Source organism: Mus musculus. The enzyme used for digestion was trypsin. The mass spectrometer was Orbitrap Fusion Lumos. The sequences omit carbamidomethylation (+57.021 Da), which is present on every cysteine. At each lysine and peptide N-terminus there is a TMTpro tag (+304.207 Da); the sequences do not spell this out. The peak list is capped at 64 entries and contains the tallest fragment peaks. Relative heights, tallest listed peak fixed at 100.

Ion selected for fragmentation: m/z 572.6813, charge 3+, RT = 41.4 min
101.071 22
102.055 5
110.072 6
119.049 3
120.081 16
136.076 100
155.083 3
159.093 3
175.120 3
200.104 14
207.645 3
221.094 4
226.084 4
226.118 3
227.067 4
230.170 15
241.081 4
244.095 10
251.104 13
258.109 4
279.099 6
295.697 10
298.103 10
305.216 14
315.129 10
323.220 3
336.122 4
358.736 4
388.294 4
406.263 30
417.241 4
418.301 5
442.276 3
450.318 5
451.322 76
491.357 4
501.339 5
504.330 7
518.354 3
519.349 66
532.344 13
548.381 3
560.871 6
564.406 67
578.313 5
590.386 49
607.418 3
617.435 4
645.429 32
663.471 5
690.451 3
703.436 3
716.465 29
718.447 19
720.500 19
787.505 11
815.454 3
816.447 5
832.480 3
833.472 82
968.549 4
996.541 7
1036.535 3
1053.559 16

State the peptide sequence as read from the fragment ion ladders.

Since the precursor at m/z 572.6813 has charge 3+, its neutral mass is 1715.022 Da.

y ladder as read from the C-terminus, with water plus a proton (19.018) as the base:
y1 451.322: +432.304 = K(+304.21)
y2 564.406: +113.084 = L/I
y3 663.471: +99.065 = V
y4 720.500: +57.029 = G
From the final y ion to the full peptide (MH+): 995.53 = an unresolved gap

Start at 1.007 (a proton) and follow the b series from the N-terminus:
b1 406.263: +405.256 = T with the terminal +304.21
b2 519.349: +113.086 = L/I
b3 590.386: +71.037 = A
b4 718.447: +128.061 = Q
b5 833.472: +115.025 = D
b6 996.541: +163.069 = Y
b7 1053.559: +57.018 = G
What is left from the last b ion to MH+ less water: 644.46 = an unresolved gap

We match the spectrum to TIAQDYGVLK, calculated mass 1715.011 Da. The mass differences alone cannot distinguish L from I.

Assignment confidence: 99%
Fragment assignments:
  101.071 Q immonium
  136.076 Y immonium
  200.104 internal AQ
  221.094 internal YG
  244.095 internal QD
  251.104 internal DY-CO
  279.099 internal DY
  305.216 cleaved tag
  315.129 internal AQD
  336.122 internal DYG
  406.263 b1
  451.322 y1
  491.357 a2
  501.339 b2-H2O
  519.349 b2
  564.406 y2
  590.386 b3
  663.471 y3
  690.451 a4
  718.447 b4
  720.500 y4
  815.454 b5-H2O
  816.447 b5-NH3
  833.472 b5
  996.541 b6
  1036.535 b7-NH3
  1053.559 b7